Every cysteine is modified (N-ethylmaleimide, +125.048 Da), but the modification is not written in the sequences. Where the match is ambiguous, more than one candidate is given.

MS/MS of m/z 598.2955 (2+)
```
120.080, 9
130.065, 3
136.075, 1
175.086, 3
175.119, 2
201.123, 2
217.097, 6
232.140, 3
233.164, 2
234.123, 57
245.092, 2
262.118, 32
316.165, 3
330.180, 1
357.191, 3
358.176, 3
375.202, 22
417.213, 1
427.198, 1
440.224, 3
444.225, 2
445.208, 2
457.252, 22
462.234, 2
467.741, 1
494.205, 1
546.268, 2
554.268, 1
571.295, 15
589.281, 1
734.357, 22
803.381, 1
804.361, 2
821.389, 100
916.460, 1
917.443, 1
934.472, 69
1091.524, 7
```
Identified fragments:
120.080  imm(F)
136.075  imm(Y)
175.119  y1
201.123  int IS
232.140  y2
234.123  a2
245.092  b2-17
262.118  b2
357.191  b3-18
358.176  b3-17
375.202  b3
440.224  y4-17
444.225  b4-18
445.208  b4-17
457.252  y4
462.234  b4
467.741  y8(2+)
554.268  y5-17
571.295  y5
734.357  y6
803.381  y7-18
804.361  y7-17
821.389  y7
916.460  y8-18
917.443  y8-17
934.472  y8
Leading candidate: NFISYNPQGR
Posterior probability: 99%
Modifications: none; Elemental formula: C53H78N16O16; Monoisotopic mass: 1194.5782 Da; Precursor mass error: -1.4 ppm; Intensity explained: 92%; Bond coverage: 7 of 9; Observed mass: 1194.576 Da; Order not fixed by the main ion series: N1-F2, P7-Q8

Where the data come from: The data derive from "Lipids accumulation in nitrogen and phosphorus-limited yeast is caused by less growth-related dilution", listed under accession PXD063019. Organisms in this study: Yarrowia lipolytica and Rhodotorula toruloides. Peptides were produced with trypsin as the protease. For these spectra the fragmentation method was HCD.